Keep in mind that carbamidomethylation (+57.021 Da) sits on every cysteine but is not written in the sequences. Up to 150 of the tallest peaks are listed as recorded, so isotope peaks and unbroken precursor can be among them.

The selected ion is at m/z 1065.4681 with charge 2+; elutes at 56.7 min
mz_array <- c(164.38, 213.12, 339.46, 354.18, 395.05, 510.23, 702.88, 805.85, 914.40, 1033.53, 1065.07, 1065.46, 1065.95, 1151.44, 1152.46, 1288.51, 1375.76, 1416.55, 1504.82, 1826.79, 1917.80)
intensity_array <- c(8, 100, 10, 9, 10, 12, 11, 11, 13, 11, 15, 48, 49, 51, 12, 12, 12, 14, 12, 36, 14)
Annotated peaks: y2 = 213.12 | y9 = 1151.44 | y10 = 1288.51 | y11 = 1416.55 | b14 2+ = 805.85 | b16 = 1917.80 | precursor 2+ = 1065.46 | precursor 2+ isotope = 1065.95
First choice: ISAEEALQHPYFSDFCPP and a sodium ion in place of a proton (+21.982 Da), position not fixed by the fragments, tentative

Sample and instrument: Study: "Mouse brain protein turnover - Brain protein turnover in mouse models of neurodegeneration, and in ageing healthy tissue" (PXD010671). Sampled organism(s): Mus musculus. Sample conditions: medium: heavy lysine (13C6-lysine) diet. The proteins were cleaved with trypsin. Spectra were acquired by HCD fragmentation; the instrument was Q Exactive.